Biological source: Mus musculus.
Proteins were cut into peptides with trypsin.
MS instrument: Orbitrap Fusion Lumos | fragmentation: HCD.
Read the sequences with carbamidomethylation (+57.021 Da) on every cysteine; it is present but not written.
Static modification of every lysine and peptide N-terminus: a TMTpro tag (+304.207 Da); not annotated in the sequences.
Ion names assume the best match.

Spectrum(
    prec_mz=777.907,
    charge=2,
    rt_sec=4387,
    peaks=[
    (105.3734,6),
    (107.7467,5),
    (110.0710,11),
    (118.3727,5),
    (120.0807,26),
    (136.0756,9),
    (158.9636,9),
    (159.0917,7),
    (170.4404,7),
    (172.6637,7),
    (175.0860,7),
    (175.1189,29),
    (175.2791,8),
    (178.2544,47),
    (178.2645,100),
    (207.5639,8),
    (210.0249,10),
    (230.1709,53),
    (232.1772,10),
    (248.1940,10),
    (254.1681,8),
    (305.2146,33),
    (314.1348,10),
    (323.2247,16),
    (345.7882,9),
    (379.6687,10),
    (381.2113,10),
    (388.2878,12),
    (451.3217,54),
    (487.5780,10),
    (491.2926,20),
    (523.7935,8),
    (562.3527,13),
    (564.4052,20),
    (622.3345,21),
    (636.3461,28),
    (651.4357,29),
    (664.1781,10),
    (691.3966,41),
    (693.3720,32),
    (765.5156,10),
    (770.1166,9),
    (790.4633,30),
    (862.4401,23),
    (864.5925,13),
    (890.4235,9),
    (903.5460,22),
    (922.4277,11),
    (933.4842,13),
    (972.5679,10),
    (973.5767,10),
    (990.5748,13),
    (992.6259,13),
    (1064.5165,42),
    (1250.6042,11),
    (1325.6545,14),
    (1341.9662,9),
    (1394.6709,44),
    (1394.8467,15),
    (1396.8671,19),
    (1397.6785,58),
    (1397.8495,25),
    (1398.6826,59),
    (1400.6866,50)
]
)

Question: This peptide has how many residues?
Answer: Peptide length = 10 residues.

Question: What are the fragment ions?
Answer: 175.1189 (y1+ +R), 636.3461 (y5+), 862.4401 (y7+ +PE), 933.4842 (y8+ +A), 1064.5165 (y9+ +M), 491.2926 (b1+ +W), 622.3345 (b2+ +M), 693.3720 (b3+ +A), 120.0807 (immonium F), 159.0917 (immonium W), 305.2146 (intact tag)

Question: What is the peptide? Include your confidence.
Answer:
1. WMAPESINFR (confidence 99%)

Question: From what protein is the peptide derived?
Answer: Focal adhesion kinase 1 (Ptk2, P34152), residues 588 to 597.